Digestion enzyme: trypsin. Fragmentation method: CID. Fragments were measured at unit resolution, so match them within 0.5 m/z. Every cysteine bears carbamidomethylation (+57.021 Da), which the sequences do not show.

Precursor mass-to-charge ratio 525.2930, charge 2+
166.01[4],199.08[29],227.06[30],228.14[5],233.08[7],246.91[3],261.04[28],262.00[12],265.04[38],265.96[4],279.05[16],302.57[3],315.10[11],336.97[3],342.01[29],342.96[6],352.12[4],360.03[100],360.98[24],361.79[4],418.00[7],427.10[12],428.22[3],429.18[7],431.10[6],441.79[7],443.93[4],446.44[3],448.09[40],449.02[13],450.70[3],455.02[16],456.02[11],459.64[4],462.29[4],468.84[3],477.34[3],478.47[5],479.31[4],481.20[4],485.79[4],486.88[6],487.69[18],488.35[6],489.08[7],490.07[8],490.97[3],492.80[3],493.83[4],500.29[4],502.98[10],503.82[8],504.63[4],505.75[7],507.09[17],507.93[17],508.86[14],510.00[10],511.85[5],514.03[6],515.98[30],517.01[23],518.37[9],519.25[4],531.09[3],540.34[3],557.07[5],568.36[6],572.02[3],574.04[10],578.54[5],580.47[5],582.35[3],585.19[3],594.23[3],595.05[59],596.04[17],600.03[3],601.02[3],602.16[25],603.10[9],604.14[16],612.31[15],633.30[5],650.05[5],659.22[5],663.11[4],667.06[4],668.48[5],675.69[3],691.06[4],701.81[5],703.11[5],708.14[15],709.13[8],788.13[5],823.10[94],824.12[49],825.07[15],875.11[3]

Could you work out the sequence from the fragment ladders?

With m/z 525.2930 and charge 2+, the precursor has a neutral mass of 1048.571 Da.

y series, read from the C-terminus, beginning at water plus a proton (19.018):
y 448.09: +429.07 = an unassigned stretch
y 595.05: +146.96 = F
y 708.14: +113.09 = L/I
y 823.10: +114.96 = D
Last y ion to whole peptide (MH+): 226.48 = possibly E + P, or L/I + L/I

b series, N-terminal residue first, counted from a proton (1.007):
b2 227.06: +226.05 = possibly E + P, or L/I + L/I
b3 342.01: +114.95 = D
b4 455.02: +113.01 = L/I
b5 602.16: +147.14 = F
b6 788.13: +185.97 = W
Remainder from the last b ion to MH+ minus water: 243.44 = possibly D + K/Q, or E + N, or G + W, or R + S

Result: [226.05]DLFW[243.44], incomplete where a mass is shown. L stands for leucine or isoleucine, which have the same mass.

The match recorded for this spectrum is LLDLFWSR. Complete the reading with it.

LL accounts for the 226.05 gap (calc. 226.168).
SR accounts for the 243.44 gap (calc. 243.133).
Whole peptide: calculated 1048.571 Da, measured 1048.571.

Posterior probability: 99%
Ion assignments: 199.08 a2, 227.06 b2, 342.01 b3, 448.09 y3, 449.02 y3+i, 455.02 b4, 515.98 p-H2O(2+), 595.05 y4, 596.04 y4+i, 602.16 b5, 603.10 b5+i, 708.14 y5, 709.13 y5+i, 788.13 b6, 823.10 y6, 824.12 y6+i